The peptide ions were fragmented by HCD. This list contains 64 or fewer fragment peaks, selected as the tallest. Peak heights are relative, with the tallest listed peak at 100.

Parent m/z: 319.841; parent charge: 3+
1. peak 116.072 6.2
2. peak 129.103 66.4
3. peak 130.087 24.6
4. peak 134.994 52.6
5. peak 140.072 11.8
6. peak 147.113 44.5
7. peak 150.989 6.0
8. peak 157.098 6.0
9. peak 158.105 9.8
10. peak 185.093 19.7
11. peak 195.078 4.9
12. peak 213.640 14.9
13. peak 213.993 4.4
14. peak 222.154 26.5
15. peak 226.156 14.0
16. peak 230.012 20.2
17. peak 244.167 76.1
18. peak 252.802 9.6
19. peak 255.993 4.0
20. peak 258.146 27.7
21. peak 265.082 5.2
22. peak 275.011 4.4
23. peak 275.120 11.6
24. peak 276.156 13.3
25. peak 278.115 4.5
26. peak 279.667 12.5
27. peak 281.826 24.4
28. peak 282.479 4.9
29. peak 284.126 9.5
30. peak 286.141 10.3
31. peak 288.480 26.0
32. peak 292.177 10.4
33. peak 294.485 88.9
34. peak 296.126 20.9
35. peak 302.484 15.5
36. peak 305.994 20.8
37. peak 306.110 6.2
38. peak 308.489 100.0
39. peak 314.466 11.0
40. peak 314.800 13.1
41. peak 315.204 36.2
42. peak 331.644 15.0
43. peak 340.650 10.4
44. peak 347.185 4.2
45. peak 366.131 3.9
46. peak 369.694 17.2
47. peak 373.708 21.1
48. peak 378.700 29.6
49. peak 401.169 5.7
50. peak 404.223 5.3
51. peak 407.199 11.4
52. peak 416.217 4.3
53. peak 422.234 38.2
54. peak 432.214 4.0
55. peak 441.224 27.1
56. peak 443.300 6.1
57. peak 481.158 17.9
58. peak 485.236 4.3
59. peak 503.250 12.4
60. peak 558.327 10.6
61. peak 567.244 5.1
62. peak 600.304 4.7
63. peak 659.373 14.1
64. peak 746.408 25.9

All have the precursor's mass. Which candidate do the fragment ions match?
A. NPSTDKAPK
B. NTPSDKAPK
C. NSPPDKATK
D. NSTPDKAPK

A, sequence NPSTDKAPK. Counting the matched b and y ions gives 12 for A, 9 for B, 3 for C and 9 for D.

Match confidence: 99%
Identified fragments: y1-18 (129.10), y1-17 (130.09), y1 (147.11), y3(2+) (158.11), b2-17 (195.08), y4-17(2+) (213.64), y4(2+) (222.15), y2-18 (226.16), y2 (244.17), y5(2+) (279.67), y8(3+) (281.83), int(PST) (286.14), y3 (315.20), y7(2+) (373.71), int(PSTD) (401.17), int(TDKA) (416.22), y8(2+) (422.23), int(STDK) (432.21), y4 (443.30), y5 (558.33), int(PSTDKA) (600.30), y6 (659.37), y7 (746.41)